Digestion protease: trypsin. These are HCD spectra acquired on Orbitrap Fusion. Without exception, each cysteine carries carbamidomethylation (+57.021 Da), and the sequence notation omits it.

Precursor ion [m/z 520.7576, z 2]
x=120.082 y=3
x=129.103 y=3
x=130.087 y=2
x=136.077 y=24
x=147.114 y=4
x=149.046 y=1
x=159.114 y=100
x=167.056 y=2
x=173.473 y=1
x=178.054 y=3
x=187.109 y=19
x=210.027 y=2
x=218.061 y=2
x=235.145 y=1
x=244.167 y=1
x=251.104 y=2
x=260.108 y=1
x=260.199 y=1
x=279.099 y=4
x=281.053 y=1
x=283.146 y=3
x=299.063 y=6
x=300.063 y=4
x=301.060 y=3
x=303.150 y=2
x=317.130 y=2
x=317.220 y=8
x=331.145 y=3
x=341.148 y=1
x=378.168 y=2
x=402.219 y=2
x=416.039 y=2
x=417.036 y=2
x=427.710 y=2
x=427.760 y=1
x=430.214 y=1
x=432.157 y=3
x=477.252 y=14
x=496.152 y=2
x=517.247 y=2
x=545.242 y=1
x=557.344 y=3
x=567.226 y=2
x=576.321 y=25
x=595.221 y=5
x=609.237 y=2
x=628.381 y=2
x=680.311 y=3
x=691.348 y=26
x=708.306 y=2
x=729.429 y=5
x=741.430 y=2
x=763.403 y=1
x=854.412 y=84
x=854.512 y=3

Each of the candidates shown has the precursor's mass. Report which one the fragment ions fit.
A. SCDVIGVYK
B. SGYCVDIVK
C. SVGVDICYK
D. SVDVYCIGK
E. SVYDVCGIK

Choice E (SVYDVCGIK). Tally of matched b and y ions: 1 for A, 2 for B, 4 for C, 6 for D and 9 for E.

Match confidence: secure, 99%
Peaks accounted for: 129.103 (y1-H2O+); 130.087 (y1-NH3+); 136.077 (immonium Y); 147.114 (y1+); 159.114 (a2+); 187.109 (b2+); 218.061 (internal CG); 251.104 (internal YD-CO); 260.108 (internal VC); 260.199 (y2+); 279.099 (internal YD); 317.130 (internal VCG); 317.220 (y3+); 331.145 (internal CGI); 378.168 (internal VYD); 427.710 (y7++); 430.214 (internal VCGI); 432.157 (internal DVCG); 477.252 (y4+); 576.321 (y5+); 691.348 (y6+); 854.412 (y7+)